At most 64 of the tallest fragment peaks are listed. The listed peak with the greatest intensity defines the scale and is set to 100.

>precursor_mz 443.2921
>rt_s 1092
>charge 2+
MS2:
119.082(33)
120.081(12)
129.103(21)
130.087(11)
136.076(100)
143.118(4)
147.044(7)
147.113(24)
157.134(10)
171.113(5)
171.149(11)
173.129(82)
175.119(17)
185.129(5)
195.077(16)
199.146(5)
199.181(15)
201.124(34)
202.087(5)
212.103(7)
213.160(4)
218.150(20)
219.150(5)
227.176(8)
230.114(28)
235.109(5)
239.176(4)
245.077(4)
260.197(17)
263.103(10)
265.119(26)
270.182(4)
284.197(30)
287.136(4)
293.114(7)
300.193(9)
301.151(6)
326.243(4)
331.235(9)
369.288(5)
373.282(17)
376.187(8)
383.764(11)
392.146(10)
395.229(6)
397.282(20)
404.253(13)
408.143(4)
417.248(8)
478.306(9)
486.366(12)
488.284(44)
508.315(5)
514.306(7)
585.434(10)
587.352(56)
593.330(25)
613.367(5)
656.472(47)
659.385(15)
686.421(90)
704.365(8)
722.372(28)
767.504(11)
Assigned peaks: 147.11 -> y1 | 260.20 -> y2 | 373.28 -> y3 | 486.37 -> y4 | 585.43 -> y5 | 656.47 -> y6 | 230.11 -> b2 | 301.15 -> b3 | 129.10 -> y1-H2O | 130.09 -> y1-NH3 | 767.50 -> y7-NH3 | 212.10 -> b2-H2O
Leading candidate: TQAVILLK
Certainty: 99%
Formula: C41H76N10O11
Calculated monoisotopic mass: 884.5695 Da
Intensity explained: 19%
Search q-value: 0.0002
Organism: Vibrio cholerae
Precursor neutral mass: 884.570 Da
Residues whose order the peaks leave open: T1-Q2
Likely co-fragmented peptide: SIVVAIER, 2+, precursor 443.77. Ions: 175.12 -> y1 | 201.12 -> b2 | 300.19 -> b3 | 417.25 -> y3 | 488.28 -> y4 | 587.35 -> y5 | 686.42 -> y6

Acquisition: The biological source of the sample is Vibrio cholerae O1 biovar El Tor str. N16961. Recorded for this sample: strain: N16961; material: membrane fraction; fraction: gel band 10. The protease used was trypsin. Mass spectrometer used: Orbitrap Fusion Lumos.